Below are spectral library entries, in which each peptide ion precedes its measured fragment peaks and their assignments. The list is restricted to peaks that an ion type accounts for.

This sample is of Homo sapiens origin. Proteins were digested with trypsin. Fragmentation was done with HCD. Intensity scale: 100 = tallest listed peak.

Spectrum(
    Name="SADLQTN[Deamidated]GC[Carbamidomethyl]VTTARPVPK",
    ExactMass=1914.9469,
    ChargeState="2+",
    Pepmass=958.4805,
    ions={129.102: (8, "y1-H2O"), 131.081: (10, "a2"), 147.113: (7, "y1"), 159.076: (17, "b2"), 201.123: (12, "internal VT"), 202.119: (3, "internal QT-CO"), 212.102: (3, "internal QT-H2O"), 226.155: (5, "y2-H2O"), 229.118: (9, "internal DL"), 230.113: (6, "internal QT"), 242.149: (10, "internal LQ"), 244.165: (33, "y2"), 274.103: (100, "b3"), 357.177: (7, "internal DLQ"), 359.192: (17, "a4"), 369.176: (3, "b4-H2O"), 387.187: (23, "b4"), 402.161: (3, "internal QTN[Deamidated]G"), 440.286: (4, "y4"), 497.235: (4, "b5-H2O"), 515.245: (6, "b5"), 593.323: (4, "y11++"), 596.387: (6, "y5"), 598.281: (3, "b6-H2O"), 616.293: (5, "b6"), 650.836: (3, "y12++"), 667.424: (7, "y6"), 701.361: (6, "y13++"), 756.385: (6, "y14-H2O++"), 756.883: (6, "y14-NH3++"), 768.473: (11, "y7"), 869.520: (21, "y8"), 968.588: (11, "y9"), 1128.618: (11, "y10"), 1185.640: (41, "y11"), 1282.659: (3, "y12-H2O"), 1283.647: (6, "y12-NH3"), 1300.666: (45, "y12"), 1383.701: (5, "y13-H2O"), 1401.714: (50, "y13"), 1512.755: (7, "y14-NH3"), 1529.772: (12, "y14"), 1644.797: (4, "a16"), 1672.793: (3, "b16")}
)
Conf.: 0.99

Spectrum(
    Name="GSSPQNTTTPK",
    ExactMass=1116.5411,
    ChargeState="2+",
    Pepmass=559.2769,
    ions={101.071: (3, "immonium Q"), 117.066: (3, "a2"), 129.102: (5, "y1-H2O"), 130.086: (2, "y1-NH3"), 145.061: (4, "b2"), 147.112: (6, "y1"), 157.097: (4, "internal SP-CO"), 167.081: (2, "internal SP-H2O"), 185.092: (4, "internal SP"), 198.123: (2, "internal PQ-CO"), 214.082: (18, "b3-H2O"), 226.118: (7, "internal PQ"), 226.154: (4, "y2-H2O"), 244.165: (28, "y2"), 311.135: (2, "b4-H2O"), 340.161: (2, "internal PQN"), 345.212: (9, "y3"), 395.207: (2, "y7++"), 434.728: (3, "y8-H2O++"), 435.222: (11, "y8-NH3++"), 443.734: (100, "y8++"), 446.258: (4, "y4"), 478.244: (32, "y9-H2O++"), 487.250: (18, "y9++"), 547.307: (5, "y5"), 643.307: (2, "internal PQNTTT"), 661.349: (19, "y6"), 772.375: (4, "y7-NH3"), 789.407: (13, "y7"), 886.460: (33, "y8"), 973.498: (4, "y9")}
)
Conf.: 0.99

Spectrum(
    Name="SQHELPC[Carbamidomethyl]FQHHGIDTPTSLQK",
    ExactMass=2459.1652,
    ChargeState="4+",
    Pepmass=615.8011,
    ions={101.071: (11, "immonium Q"), 110.072: (49, "immonium H"), 120.081: (27, "immonium F"), 129.102: (15, "y1-H2O"), 147.113: (12, "y1"), 216.098: (29, "b2"), 258.145: (7, "y2-NH3"), 267.109: (11, "internal HE"), 275.172: (7, "y2"), 337.198: (72, "y6++"), 353.157: (18, "b3"), 454.206: (6, "a4"), 475.290: (24, "y4"), 482.201: (28, "b4"), 562.921: (38, "b14+++"), 563.254: (67, "b14+++ M+1"), 576.335: (39, "y5"), 595.285: (48, "b5"), 596.600: (13, "b15+++"), 596.935: (24, "b15+++ M+1"), 611.292: (22, "precursor-H2O++++"), 611.548: (38, "precursor-NH3++++"), 611.800: (28, "precursor-NH3++++ M+1"), 622.637: (7, "y16+++"), 622.970: (12, "y16+++ M+1"), 673.389: (100, "y6"), 729.818: (16, "b12++"), 749.035: (28, "y19+++"), 774.438: (20, "y7"), 786.358: (6, "b13++"), 804.907: (15, "y14++"), 843.876: (26, "b14++"), 844.378: (34, "b14++ M+1"), 884.919: (13, "y15++"), 885.397: (19, "b15-H2O++"), 889.465: (22, "y8"), 894.401: (14, "b15++"), 933.447: (19, "y16++")}
)
Conf.: 0.99